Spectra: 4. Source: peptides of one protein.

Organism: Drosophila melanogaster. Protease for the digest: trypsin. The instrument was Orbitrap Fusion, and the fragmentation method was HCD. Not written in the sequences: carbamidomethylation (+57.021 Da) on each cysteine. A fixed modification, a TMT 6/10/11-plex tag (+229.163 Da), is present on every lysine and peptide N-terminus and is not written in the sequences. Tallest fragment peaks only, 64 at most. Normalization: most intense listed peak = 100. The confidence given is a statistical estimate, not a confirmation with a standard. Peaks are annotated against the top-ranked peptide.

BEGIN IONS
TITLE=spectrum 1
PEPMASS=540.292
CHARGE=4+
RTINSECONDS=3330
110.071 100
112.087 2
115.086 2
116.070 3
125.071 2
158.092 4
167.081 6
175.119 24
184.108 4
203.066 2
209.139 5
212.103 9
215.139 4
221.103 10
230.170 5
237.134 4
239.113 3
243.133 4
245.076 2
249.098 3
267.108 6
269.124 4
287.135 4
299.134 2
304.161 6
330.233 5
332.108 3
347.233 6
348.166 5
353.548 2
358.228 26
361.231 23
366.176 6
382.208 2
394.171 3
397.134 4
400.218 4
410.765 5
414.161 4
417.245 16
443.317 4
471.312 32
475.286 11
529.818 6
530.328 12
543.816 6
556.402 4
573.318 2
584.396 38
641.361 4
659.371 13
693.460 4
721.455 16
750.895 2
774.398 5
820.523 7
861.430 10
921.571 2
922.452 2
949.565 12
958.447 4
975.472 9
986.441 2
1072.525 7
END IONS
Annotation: 175.119 y1+, 304.161 y2+, 417.245 y3+, 530.328 y4+, 659.371 y5+, 774.398 y6+, 861.430 y7+, 975.472 y8+, 1072.525 y9+, 358.228 b1+, 471.312 b2+, 584.396 b3+, 721.455 b4+, 361.231 b4++, 820.523 b5+, 410.765 b5++, 949.565 b6+, 475.286 b6++, 543.816 b7++, 158.092 y1-NH3+, 287.135 y2-NH3+, 400.218 y3-NH3+, 641.361 y5-H2O+, 958.447 y8-NH3+, 330.233 a1+, 443.317 a2+, 556.402 a3+, 693.460 a4+, 921.571 a6+, 184.108 internal PN-CO, 203.066 internal SD, 209.139 internal HV-CO, 212.103 internal PN, 215.139 internal EI-CO, 237.134 internal HV, 239.113 internal EH-CO, 243.133 internal EI, 245.076 internal DE, 249.098 internal EH-H2O, 267.108 internal EH, 299.134 internal PNS, 332.108 internal SDE, 348.166 internal HVE-H2O, 366.176 internal HVE, 414.161 internal PNSD, 110.071 immonium H, 112.087 immonium R-NH3, 230.170 tag ion
Best hit: QLLHVEHPNSDEILER
Certainty: 0.99

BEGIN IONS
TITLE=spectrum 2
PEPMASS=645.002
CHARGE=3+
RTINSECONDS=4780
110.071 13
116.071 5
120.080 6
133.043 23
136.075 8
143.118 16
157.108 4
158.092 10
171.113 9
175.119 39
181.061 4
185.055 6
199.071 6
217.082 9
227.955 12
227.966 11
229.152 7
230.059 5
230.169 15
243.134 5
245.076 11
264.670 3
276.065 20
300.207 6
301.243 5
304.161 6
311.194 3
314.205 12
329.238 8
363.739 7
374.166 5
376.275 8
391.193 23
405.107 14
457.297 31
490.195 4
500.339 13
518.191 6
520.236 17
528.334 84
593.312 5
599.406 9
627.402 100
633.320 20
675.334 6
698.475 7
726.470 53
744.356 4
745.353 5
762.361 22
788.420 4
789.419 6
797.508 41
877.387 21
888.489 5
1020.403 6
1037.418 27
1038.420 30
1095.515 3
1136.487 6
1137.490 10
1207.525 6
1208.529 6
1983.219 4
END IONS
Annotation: 175.119 y1+, 304.161 y2+, 391.193 y3+, 520.236 y4+, 633.320 y5+, 762.361 y6+, 877.387 y7+, 1037.418 y8+, 1136.487 y9+, 1207.525 y10+, 329.238 b1+, 457.297 b2+, 528.334 b3+, 627.402 b4+, 726.470 b5+, 797.508 b6+, 157.108 y1-H2O+, 158.092 y1-NH3+, 374.166 y3-NH3+, 744.356 y6-H2O+, 301.243 a1+, 500.339 a3+, 599.406 a4+, 698.475 a5+, 143.118 internal AV-CO, 171.113 internal AV, 199.071 internal ES-H2O, 217.082 internal ES, 243.134 internal EL, 245.076 internal DE, 276.065 internal CD, 405.107 internal CDE, 518.191 internal CDEL, 133.043 immonium C(cam), 230.169 tag ion, 1038.420 y8+ isotope, 1208.529 y10+ isotope
Best hit: VQAVVAVCDELESER
Certainty: 0.99

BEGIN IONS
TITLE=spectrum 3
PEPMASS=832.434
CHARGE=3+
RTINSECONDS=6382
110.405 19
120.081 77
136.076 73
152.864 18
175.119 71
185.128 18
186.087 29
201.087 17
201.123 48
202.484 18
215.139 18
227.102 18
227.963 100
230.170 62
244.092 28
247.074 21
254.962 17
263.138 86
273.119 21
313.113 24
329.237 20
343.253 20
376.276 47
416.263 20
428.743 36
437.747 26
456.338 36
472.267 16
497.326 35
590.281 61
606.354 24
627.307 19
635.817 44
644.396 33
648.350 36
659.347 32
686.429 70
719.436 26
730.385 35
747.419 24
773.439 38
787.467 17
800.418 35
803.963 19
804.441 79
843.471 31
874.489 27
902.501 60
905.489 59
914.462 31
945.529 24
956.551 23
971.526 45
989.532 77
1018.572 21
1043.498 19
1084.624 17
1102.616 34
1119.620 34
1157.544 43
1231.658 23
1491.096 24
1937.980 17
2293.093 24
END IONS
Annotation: 175.119 y1+, 416.263 y3+, 648.350 y5+, 747.419 y6+, 804.441 y7+, 905.489 y8+, 1018.572 y9+, 343.253 b1+, 456.338 b2+, 686.429 b4+, 787.467 b5+, 902.501 b6+, 989.532 b7+, 1102.616 b8+, 1231.658 b9+, 730.385 y6-NH3+, 971.526 b7-H2O+, 1084.624 b8-H2O+, 230.170 tag ion
Best hit: ILTETDSLEMDLTGVMTLQR
Certainty: 0.99

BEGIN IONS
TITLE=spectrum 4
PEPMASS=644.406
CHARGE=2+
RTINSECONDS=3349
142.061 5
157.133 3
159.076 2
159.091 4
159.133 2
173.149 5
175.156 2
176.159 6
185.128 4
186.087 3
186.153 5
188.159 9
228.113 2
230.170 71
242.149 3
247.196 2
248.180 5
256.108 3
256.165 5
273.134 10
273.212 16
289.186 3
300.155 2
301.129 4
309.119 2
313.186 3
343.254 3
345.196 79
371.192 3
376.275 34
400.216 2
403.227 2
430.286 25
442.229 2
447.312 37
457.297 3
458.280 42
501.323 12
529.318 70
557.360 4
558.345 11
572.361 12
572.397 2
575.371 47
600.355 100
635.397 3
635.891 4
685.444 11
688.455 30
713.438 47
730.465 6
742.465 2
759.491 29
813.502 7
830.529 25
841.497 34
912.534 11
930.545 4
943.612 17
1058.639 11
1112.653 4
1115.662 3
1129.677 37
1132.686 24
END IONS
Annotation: 376.275 y1+, 447.312 y2+, 575.371 y3+, 688.455 y4+, 759.491 y5+, 830.529 y6+, 943.612 y7+, 345.196 b1+, 458.280 b2+, 529.318 b3+, 600.355 b4+, 713.438 b5+, 841.497 b6+, 912.534 b7+, 557.360 y3-H2O+, 558.345 y3-NH3+, 742.465 y5-NH3+, 813.502 y6-NH3+, 430.286 a2+, 501.323 a3+, 572.361 a4+, 685.444 a5+, 635.397 prec-H2O++, 635.891 prec-NH3++, 157.133 internal LA-CO, 185.128 internal LA, 242.149 internal IQ, 256.165 internal LAA, 313.186 internal AIQ, 230.170 tag ion
Best hit: DLAAIQAK
Certainty: 0.99

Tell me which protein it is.
Spectrin beta chain (beta-Spec, Q00963).